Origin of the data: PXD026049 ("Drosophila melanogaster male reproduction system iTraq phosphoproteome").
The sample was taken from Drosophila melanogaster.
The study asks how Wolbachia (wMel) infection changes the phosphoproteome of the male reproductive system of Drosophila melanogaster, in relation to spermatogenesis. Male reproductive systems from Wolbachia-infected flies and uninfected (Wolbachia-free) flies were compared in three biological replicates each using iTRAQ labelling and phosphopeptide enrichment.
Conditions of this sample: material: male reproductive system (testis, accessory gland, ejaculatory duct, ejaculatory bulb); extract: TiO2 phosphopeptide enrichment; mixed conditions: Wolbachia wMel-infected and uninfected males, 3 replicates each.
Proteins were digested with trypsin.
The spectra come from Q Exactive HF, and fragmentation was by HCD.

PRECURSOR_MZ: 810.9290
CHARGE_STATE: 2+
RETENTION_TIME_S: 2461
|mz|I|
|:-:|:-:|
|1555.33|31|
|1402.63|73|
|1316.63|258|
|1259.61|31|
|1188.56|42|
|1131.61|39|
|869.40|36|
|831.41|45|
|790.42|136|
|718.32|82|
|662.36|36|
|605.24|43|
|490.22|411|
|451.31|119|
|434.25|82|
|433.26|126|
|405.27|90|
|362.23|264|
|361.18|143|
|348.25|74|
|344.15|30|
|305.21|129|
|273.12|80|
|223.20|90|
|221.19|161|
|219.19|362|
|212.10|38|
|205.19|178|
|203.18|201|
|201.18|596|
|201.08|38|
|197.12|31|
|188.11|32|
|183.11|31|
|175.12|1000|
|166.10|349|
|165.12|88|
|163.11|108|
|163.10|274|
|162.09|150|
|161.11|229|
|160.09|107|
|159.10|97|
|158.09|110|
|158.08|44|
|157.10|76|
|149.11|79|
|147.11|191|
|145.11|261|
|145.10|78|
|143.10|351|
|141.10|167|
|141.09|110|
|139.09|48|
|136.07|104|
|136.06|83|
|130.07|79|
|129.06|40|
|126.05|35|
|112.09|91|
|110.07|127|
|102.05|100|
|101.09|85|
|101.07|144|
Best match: (itraq8)-GATQQILDEADR
Conf.: 99%
PTMs: an iTRAQ 8-plex tag on the N-terminus | Monoisotopic mass: 1619.8422 Da | Explained intensity: 35% | Cleavages seen: 9 of 11 | Order not fixed by the main ion series: T3-Q4, A10-D11
Peaks accounted for: y1 = 175.12 | y3 = 361.18 | y4 = 490.22 | y5 = 605.24 | y6 = 718.32 | y7 = 831.41 | y10 = 1188.56 | y11 = 1259.61 | b1 = 362.23 | b2 = 433.26 | b4 = 662.36 | b5 = 790.42 | b8 = 1131.61 | y1-NH3 = 158.09 | y2-NH3 = 273.12 | y3-NH3 = 344.15 | a2 = 405.27 | Imm-Q = 101.07 | Imm-E = 102.05 | Imm-R-NH3 = 112.09 | cleaved tag = 305.21